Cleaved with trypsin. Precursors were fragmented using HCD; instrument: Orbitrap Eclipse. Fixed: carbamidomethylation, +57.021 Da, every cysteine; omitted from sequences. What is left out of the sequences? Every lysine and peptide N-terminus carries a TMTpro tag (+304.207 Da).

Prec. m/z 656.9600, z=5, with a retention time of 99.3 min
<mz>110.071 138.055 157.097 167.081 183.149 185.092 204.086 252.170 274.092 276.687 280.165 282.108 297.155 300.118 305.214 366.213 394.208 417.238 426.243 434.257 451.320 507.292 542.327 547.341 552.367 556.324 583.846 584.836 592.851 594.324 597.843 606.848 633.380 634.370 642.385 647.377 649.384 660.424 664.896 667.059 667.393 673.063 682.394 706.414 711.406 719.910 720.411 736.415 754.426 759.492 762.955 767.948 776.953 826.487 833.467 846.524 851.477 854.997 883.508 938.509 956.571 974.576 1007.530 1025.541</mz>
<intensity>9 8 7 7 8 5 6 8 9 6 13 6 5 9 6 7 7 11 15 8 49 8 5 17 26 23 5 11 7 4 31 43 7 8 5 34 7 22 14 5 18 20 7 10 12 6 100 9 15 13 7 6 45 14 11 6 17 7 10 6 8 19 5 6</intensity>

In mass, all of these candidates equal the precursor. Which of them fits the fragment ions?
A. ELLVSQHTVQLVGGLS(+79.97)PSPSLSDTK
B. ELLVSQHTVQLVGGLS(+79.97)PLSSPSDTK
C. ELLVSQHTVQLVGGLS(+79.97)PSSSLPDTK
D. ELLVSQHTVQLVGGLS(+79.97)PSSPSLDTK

B, that is, ELLVSQHTVQLVGGLS(+79.97)PLSSPSDTK. Matching the b and y ions to the spectrum gives 18 for A, 22 for B, 17 for C and 17 for D.

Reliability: fairly high, 95%
Fragment annotation: {"Imm-H": 110.071, "internal-VG": 157.097, "internal-SP-H2O": 167.081, "internal-SP": 185.092, "y2++": 276.687, "internal-PSD-H2O": 282.108, "internal-PSD": 300.118, "tag ion": 305.214, "y5-H2O++": 417.238, "y5++": 426.243, "b1": 434.257, "y1": 451.320, "b2": 547.341, "y2": 552.367, "b7++": 556.324, "b8-H2O++": 597.843, "b8++": 606.848, "b9-H2O++": 647.377, "y3-H2O": 649.384, "b3": 660.424, "y3": 667.393, "b10-H2O++": 711.406, "b10++": 720.411, "y4-H2O": 736.415, "y4": 754.426, "b4": 759.492, "b11-H2O++": 767.948, "b11++": 776.953, "b12++": 826.487, "y5-H2O": 833.467, "b5": 846.524, "y5": 851.477, "b13++": 854.997, "b14++": 883.508, "y6": 938.509, "b6-H2O": 956.571, "b6": 974.576, "y7-H2O": 1007.530, "y7": 1025.541}